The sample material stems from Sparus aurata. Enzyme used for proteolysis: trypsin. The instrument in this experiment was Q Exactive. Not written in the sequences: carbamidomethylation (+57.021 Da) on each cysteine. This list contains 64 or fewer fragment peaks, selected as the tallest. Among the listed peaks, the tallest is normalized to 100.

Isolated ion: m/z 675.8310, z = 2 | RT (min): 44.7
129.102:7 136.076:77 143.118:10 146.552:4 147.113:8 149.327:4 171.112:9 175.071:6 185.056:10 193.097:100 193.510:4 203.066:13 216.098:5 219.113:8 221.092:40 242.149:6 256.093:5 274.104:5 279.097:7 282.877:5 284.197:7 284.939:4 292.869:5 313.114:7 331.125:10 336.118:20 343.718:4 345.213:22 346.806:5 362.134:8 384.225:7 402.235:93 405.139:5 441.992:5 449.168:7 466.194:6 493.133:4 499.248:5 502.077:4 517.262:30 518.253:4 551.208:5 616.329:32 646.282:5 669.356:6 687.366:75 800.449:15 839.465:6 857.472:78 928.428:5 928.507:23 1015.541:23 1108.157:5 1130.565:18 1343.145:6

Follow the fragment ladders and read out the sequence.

Precursor neutral mass is 1349.647 Da (m/z 675.8310, charge state 2+).

Reading the y ions from the C-terminus, with water plus a proton (19.018) as the start:
y1 147.113: +128.095 = K
y3 345.213: +198.100 = a gap that could be P + T
y4 402.235: +57.022 = G
y5 517.262: +115.027 = D
y6 616.329: +99.067 = V
y7 687.366: +71.037 = A
y8 800.449: +113.083 = L/I
y9 857.472: +57.023 = G
y10 928.507: +71.035 = A
y11 1015.541: +87.034 = S
y12 1130.565: +115.024 = D
From: last y ion; to: whole peptide (MH+); difference: 220.09 = a gap that could be G + Y

b series, N-terminal residue first, counted from a proton (1.007):
b2 221.092: +220.085 = a gap that could be G + Y
b3 336.118: +115.026 = D
b 551.208: +215.090 = a gap that could be N + T, or Q + S

Reading, N- to C-terminus: [220.085 Da]DSAGLAVDG[198.100 Da]K (unresolved stretches are given as masses). L stands for leucine or isoleucine, which have the same mass.

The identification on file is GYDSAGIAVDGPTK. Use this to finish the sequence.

- GY: calculated 220.085, observed 220.085
- PT: calculated 198.100, observed 198.100
Calculated mass 1349.646 Da; observed 1349.647 Da.

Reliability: firm, 99%
Matched peaks: 193.097 = a2; 402.235 = y4; 857.472 = y9; 136.076 = imm(Y); 687.366 = y7; 221.092 = b2; 616.329 = y6; 517.262 = y5; 928.507 = y10; 1015.541 = y11; 345.213 = y3; 336.118 = b3; 1130.565 = y12; 800.449 = y8; 203.066 = DS internal; 185.056 = DS-H2O internal; 331.125 = DSAG internal; 143.118 = GI-CO internal; 171.112 = GI internal; 147.113 = y1; 129.102 = y1-H2O; 279.097 = YD internal; 384.225 = y4-H2O; 284.197 = IAV internal; 669.356 = y7-H2O; 242.149 = AGI internal; 175.071 = DS-CO internal; 839.465 = y9-H2O; 405.139 = b4-H2O; 274.104 = DSA internal; 551.208 = b6; 256.093 = DSA-H2O internal; 499.248 = y5-H2O; 216.098 = SAG internal; 646.282 = b7-H2O